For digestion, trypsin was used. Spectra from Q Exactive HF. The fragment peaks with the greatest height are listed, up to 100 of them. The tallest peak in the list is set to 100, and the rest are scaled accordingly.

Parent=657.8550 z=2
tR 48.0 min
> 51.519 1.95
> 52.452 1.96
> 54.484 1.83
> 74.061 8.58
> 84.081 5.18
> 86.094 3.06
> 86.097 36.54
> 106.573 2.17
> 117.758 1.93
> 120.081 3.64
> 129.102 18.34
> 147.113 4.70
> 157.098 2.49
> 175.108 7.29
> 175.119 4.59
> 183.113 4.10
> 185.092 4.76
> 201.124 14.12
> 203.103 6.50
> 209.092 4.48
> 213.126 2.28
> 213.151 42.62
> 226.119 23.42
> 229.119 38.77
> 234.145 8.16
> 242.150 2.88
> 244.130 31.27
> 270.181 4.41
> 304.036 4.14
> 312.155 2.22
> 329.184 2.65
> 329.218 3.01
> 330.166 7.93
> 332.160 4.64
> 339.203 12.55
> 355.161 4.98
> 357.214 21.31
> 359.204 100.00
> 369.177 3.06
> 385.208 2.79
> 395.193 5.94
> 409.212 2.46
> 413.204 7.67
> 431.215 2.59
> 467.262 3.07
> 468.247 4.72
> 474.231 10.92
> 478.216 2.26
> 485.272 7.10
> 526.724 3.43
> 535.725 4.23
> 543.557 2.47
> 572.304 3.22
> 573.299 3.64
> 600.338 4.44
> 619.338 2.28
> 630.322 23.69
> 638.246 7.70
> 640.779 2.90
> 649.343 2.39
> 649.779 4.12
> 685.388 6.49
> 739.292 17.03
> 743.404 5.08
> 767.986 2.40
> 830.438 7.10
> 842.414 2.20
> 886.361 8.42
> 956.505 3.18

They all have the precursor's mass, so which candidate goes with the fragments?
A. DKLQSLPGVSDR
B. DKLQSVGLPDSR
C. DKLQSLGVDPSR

The answer is C. Count the b and y ions that match: 10 for A, 9 for B and 14 for C.

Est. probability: 0.99
Interpreted peaks:
175.119 → y1
359.204 → y3
474.231 → y4
573.299 → y5
630.322 → y6
743.404 → y7
830.438 → y8
600.338 → y11(2+)
244.130 → b2
357.214 → b3
485.272 → b4
572.304 → b5
685.388 → b6
956.505 → b9
226.119 → b2-H2O
339.203 → b3-H2O
467.262 → b4-H2O
468.247 → b4-NH3
329.218 → a3
649.343 → parent-NH3(2+)
129.102 → GV-CO internal
157.098 → GV internal
183.113 → SL-H2O internal
185.092 → PS internal
201.124 → SL internal
242.150 → LQ internal
270.181 → LGV internal
312.155 → VDP internal
329.184 → LQS internal
369.177 → GVDP internal
385.208 → LGVD internal
84.081 → imm(K-NH3)
86.097 → imm(L/I)
Likely co-fragmented peptide: LDTTFTC(cam)DESK, 2+, precursor 658.79. Ions: y1 147.113, b2 229.119, y2 234.145, b3 330.166, b4 431.215, y4 478.216, y5 638.246, y6 739.292, y7 886.361